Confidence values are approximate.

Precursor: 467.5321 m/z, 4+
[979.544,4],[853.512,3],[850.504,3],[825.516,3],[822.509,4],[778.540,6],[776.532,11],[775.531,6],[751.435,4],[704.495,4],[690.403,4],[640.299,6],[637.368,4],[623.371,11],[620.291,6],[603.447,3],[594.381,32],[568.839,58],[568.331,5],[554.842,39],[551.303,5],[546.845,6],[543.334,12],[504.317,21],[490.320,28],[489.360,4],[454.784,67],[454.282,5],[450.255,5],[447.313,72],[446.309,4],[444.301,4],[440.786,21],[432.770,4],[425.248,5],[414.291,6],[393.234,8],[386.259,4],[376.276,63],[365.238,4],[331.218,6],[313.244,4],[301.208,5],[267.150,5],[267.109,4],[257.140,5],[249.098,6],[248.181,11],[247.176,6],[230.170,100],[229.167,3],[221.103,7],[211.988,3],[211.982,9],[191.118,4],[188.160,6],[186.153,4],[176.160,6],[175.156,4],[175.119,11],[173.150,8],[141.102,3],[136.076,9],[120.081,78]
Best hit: (tmt)-YGTK(tmt)VEHFAK(tmt) (prob. 99%)
Modified residues: a TMT 6/10/11-plex tag on the N-terminus, a TMT 6/10/11-plex tag on K4 and a TMT 6/10/11-plex tag on K10; Monoisotopic mass: 1866.0972 Da; Precursor error: +1.1 ppm; Intensity explained: 62%; Bond coverage: 9 of 9; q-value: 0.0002; Neutral mass: 1866.099 Da; Residues whose order the peaks leave open: none
Annotated peaks:
- 376.276: y(1)
- 447.313: y(2)
- 594.381: y(3)
- 393.234: b(1)
- 450.255: b(2)
- 551.303: b(3)
- 454.784: b(4)^2
- 504.317: b(5)^2
- 568.839: b(6)^2
- 637.368: b(7)^2
- 425.248: b(7)^3
- 365.238: a(1)
- 249.098: int(EH-H2O)
- 267.109: int(EH)
- 120.081: imm(F)
- 136.076: imm(Y)
- 230.170: cleaved tag

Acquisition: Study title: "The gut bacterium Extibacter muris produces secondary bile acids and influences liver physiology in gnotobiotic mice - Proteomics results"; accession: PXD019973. Origin (species): Mus musculus. Recorded for this sample: material: liver. Enzyme: trypsin. MS/MS acquired on Q Exactive HF.